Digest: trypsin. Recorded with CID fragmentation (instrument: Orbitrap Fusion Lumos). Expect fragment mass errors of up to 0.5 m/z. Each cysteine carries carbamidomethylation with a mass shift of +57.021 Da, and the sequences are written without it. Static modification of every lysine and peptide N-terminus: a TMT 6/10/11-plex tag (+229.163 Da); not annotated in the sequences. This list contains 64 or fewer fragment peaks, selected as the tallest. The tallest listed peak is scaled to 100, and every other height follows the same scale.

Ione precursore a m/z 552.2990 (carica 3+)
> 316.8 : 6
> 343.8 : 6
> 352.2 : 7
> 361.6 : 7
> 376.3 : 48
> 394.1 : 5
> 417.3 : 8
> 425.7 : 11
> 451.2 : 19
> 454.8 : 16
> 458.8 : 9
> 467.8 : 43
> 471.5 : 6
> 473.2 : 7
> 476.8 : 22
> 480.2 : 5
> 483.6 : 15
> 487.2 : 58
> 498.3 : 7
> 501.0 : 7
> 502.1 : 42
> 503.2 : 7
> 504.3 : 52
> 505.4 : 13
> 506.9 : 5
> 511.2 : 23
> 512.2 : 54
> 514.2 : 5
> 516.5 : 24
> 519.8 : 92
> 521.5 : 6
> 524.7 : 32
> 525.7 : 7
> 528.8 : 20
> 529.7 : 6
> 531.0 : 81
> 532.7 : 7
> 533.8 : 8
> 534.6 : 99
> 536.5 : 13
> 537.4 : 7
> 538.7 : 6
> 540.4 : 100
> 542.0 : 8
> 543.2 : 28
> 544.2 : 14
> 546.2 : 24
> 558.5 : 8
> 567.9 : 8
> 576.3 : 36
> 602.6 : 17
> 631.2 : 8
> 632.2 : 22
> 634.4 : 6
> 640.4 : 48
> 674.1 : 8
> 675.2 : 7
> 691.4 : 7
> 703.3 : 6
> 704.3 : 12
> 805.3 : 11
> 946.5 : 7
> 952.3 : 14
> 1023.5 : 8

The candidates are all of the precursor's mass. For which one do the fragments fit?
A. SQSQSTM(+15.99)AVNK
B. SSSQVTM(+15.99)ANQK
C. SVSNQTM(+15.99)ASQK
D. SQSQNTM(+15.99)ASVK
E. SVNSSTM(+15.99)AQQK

Best fit: E
Counting the matched b and y ions gives 5 for A, 3 for B, 6 for C, 4 for D and 12 for E.

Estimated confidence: 99%
Annotated peaks: 316.8 = y3++, 376.3 = y1, 425.7 = y5++, 502.1 = a3, 504.3 = y2, 505.4 = y2 isotope, 512.2 = b8++, 519.8 = y7++, 546.2 = prec-H2O+++, 576.3 = b9++, 631.2 = b10-H2O++, 632.2 = y3, 640.4 = b10++, 703.3 = y4, 704.3 = b5, 805.3 = b6, 952.3 = b7, 1023.5 = b8